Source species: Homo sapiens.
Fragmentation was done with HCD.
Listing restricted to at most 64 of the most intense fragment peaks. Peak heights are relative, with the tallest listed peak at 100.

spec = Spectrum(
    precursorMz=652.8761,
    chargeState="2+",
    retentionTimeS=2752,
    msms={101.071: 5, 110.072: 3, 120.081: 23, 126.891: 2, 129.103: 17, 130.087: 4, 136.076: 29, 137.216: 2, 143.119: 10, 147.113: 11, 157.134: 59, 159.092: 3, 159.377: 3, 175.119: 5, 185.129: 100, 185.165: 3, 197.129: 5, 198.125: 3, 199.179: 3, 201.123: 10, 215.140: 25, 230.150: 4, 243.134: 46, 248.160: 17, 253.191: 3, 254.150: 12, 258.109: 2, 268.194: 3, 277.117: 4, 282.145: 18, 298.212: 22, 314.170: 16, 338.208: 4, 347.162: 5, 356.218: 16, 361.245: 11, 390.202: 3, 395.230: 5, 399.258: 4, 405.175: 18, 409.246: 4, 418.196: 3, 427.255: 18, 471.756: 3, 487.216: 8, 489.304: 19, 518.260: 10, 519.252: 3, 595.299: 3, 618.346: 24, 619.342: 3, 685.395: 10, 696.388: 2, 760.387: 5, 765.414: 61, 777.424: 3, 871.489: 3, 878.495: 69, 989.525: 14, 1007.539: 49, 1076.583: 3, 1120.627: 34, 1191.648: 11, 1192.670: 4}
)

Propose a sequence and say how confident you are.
{"LALELFEQITK": "very high, 99%"}

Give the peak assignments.
* 101.071 = immonium Q
* 120.081 = immonium F
* 129.103 = y1-H2O
* 130.087 = y1-NH3
* 147.113 = y1
* 157.134 = a2
* 185.129 = b2
* 197.129 = internal-IT-H2O
* 215.140 = internal-IT
* 230.150 = y2-H2O
* 243.134 = internal-LE
* 248.160 = y2
* 258.109 = internal-EQ
* 277.117 = internal-FE
* 298.212 = b3
* 314.170 = internal-ALE
* 338.208 = internal-LEL-H2O
* 356.218 = internal-LEL
* 361.245 = y3
* 390.202 = internal-ELF
* 399.258 = a4
* 405.175 = internal-FEQ
* 409.246 = b4-H2O
* 427.255 = b4
* 489.304 = y4
* 518.260 = internal-LFEQ
* 618.346 = y5
* 765.414 = y6
* 878.495 = y7
* 989.525 = y8-H2O
* 1007.539 = y8
* 1120.627 = y9

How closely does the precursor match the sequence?
theoretical_mz=652.8767; error=-0.8 ppm.

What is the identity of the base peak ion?
The peak at m/z 185.129 is the ion b2, which here means the first 2 residues (LA), charge 1+.